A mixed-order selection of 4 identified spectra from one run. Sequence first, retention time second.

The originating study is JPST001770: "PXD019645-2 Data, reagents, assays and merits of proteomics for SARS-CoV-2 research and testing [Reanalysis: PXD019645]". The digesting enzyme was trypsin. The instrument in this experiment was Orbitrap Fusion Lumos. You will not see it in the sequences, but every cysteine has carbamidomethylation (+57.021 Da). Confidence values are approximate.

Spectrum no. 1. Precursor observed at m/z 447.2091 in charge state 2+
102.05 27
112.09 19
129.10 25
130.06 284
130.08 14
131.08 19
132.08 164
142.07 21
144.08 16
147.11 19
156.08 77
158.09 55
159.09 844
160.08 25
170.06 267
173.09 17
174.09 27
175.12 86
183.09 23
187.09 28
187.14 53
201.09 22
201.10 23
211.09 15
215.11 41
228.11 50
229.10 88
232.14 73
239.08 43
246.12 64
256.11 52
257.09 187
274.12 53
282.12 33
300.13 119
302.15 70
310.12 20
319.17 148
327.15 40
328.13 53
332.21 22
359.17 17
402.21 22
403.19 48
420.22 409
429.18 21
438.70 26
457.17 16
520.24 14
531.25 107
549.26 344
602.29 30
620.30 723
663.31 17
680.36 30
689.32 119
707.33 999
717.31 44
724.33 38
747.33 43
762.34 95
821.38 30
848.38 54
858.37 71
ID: WSAETSGR (0.99)
Marked peaks:
102.05	imm E
112.09	imm R-NH3
158.09	y_1-NH3+
159.09	imm W
173.09	int. AE-CO
175.12	y_1+
201.09	int. AE
215.11	y_2-NH3+
232.14	y_2+
246.12	a_2+
256.11	b_2-H2O+
274.12	b_2+
302.15	y_3-NH3+
319.17	y_3+
327.15	b_3-H2O+
402.21	y_4-H2O+
403.19	y_4-NH3+
420.22	y_4+
438.70	prec-NH3++
531.25	y_5-H2O+
549.26	y_5+
602.29	y_6-H2O+
620.30	y_6+
689.32	y_7-H2O+
707.33	y_7+
RT: 4.1 min

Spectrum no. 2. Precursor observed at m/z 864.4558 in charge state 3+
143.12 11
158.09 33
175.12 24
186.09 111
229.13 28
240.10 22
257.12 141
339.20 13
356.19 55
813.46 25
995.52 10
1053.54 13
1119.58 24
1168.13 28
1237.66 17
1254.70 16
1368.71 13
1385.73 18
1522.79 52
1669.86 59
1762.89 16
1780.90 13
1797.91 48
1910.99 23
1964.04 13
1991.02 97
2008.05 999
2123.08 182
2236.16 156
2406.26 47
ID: NAAVIDPLQFHMGVERPGVTNVAR (0.99)
Marked peaks:
158.09	a_2+
175.12	y_1+
186.09	b_2+
229.13	a_3+
240.10	b_3-NH3+
257.12	b_3+
339.20	int. PLQ
356.19	b_4+
813.46	y_8+
995.52	y_18-H2O++
1168.13	y_21++
1237.66	y_12-NH3+
1254.70	y_12+
1368.71	y_13-NH3+
1385.73	y_13+
1522.79	y_14+
1669.86	y_15+
1780.90	y_16-NH3+
1797.91	y_16+
1910.99	y_17+
1991.02	y_18-NH3+
2008.05	y_18+
2123.08	y_19+
2236.16	y_20+
2406.26	y_22+
RT: 12.0 min

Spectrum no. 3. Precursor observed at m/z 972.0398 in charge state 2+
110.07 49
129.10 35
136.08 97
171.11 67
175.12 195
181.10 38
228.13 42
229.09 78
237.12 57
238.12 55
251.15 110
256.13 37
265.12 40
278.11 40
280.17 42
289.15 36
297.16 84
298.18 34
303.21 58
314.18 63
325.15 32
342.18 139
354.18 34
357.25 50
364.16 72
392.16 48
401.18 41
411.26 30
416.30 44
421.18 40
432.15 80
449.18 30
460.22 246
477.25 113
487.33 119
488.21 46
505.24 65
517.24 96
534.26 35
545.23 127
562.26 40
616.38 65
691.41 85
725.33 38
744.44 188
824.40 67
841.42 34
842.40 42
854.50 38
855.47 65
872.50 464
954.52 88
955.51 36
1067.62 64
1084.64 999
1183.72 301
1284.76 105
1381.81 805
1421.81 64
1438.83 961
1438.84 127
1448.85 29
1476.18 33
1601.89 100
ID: LGGNYGPTVLVQQEALKR (0.99)
Marked peaks:
136.08	imm Y
171.11	b_2+
175.12	y_1+
228.13	b_3+
229.09	int. GGN
238.12	int. GPT-H2O
256.13	int. GPT
278.11	int. NY
280.17	int. PTV-H2O
298.18	int. PTV
303.21	y_2+
314.18	a_4+
325.15	b_4-NH3+
342.18	b_4+
392.16	int. GGNY
411.26	int. PTVL
416.30	y_3+
477.25	a_5+
487.33	y_4+
488.21	b_5-NH3+
505.24	b_5+
534.26	a_6+
545.23	b_6-NH3+
562.26	b_6+
616.38	y_5+
691.41	y_12++
744.44	y_6+
841.42	b_9-H2O+
842.40	b_9-NH3+
855.47	y_7-NH3+
872.50	y_7+
954.52	y_8-NH3+
1067.62	y_9-NH3+
1084.64	y_9+
1183.72	y_10+
1284.76	y_11+
1381.81	y_12+
1421.81	y_13-NH3+
1438.84	y_13+
1601.89	y_14+
RT: 10.4 min

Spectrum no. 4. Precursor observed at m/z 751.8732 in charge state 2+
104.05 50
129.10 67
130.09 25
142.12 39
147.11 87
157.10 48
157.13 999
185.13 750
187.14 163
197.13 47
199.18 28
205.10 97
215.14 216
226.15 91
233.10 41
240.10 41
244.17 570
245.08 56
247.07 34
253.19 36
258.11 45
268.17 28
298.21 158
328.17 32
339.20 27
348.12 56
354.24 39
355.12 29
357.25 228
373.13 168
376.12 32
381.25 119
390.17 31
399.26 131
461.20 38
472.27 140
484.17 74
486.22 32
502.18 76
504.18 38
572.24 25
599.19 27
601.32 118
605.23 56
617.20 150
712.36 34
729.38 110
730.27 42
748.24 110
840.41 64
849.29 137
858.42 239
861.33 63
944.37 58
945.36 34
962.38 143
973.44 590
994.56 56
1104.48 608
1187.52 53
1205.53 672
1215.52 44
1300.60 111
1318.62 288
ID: AILTMDEQEDLPK (0.99)
Marked peaks:
104.05	imm M
129.10	y_1-H2O+
130.09	y_1-NH3+
147.11	y_1+
157.13	a_2+
185.13	b_2+
187.14	int. LT-CO
197.13	int. LT-H2O
205.10	int. TM-CO
215.14	int. LT
226.15	y_2-H2O+
233.10	int. TM
240.10	int. EQ-H2O
244.17	y_2+
245.08	int. DE
247.07	int. MD
258.11	int. EQ
298.21	b_3+
348.12	int. TMD
355.12	int. DEQ-H2O
357.25	y_3+
373.13	int. DEQ
376.12	int. MDE
381.25	b_4-H2O+
399.26	b_4+
461.20	int. LTMD
472.27	y_4+
502.18	int. DEQE
504.18	int. MDEQ
601.32	y_5+
729.38	y_6+
840.41	y_7-H2O+
858.42	y_7+
973.44	y_8+
1104.48	y_9+
1187.52	y_10-H2O+
1205.53	y_10+
1300.60	y_11-H2O+
1318.62	y_11+
RT: 11.0 min